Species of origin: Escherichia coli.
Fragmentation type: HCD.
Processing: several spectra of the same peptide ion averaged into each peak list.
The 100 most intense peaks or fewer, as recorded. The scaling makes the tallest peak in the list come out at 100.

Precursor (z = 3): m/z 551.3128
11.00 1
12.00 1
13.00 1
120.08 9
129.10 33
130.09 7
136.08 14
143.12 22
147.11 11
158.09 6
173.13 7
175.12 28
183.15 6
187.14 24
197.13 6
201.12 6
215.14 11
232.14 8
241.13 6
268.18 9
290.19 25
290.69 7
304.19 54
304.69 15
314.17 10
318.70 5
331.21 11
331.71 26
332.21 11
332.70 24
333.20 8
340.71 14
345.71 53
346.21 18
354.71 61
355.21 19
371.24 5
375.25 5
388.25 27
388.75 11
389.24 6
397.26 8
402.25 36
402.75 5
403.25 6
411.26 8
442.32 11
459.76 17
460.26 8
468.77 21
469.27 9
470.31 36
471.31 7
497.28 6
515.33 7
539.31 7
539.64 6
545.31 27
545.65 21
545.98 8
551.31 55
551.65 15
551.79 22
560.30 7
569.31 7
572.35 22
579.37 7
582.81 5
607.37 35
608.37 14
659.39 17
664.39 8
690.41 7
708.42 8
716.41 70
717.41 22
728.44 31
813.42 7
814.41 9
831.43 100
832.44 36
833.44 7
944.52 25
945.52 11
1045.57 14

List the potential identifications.
TRLVHTLN(deam)GSGLAVGR - 99%

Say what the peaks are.
y9 = 831.43 | y8 = 716.41 | b6^2+ = 354.71 | precursor^3+ = 551.31 | b5^2+ = 304.19 | b6-H2O^2+ = 345.71 | y4 = 402.25 | y9 isotope = 832.44 | b4 = 470.31 | b5 = 607.37 | y1 = 175.12 | precursor-H2O^3+ = 545.31 | y10 = 944.52 | TL-CO internal = 187.14 | y8 isotope = 717.41 | y6 = 572.35 | precursor-H2O^3+ isotope = 545.65 | b8^2+ = 468.77 | b6^2+ isotope = 355.21 | b6-H2O^2+ isotope = 346.21 | b8-H2O^2+ = 459.76 | y7 = 659.39 | precursor^3+ isotope = 551.65 | b5^2+ isotope = 304.69 | b5 isotope = 608.37 | y11 = 1045.57 | y10 isotope = 945.52 | y3 = 331.21 | a4 = 442.32 | TL internal = 215.14 | b8^2+ isotope = 469.27 | y9-NH3 = 814.41 | b6 = 708.42 | precursor-H2O^3+ 2nd isotope = 545.98 | b7^2+ = 411.26 | y2 = 232.14 | b8-H2O^2+ isotope = 460.26 | y9 2nd isotope = 833.44 | b6-H2O = 690.41 | b4 isotope = 471.31 | y5 = 515.33 | b11-H2O^2+ = 560.30 | y9-H2O = 813.42 | a5 = 579.37 | b11^2+ = 569.31 | y1-NH3 = 158.09 | y4 isotope = 403.25 | b9^2+ = 497.28 | b2-NH3 = 241.13 | TL-H2O internal = 197.13 | b3 = 371.24 | y12-H2O^2+ = 582.81

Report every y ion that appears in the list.
y1, y2, y3, y4, y5, y6, y7, y8, y9, y10 and y11.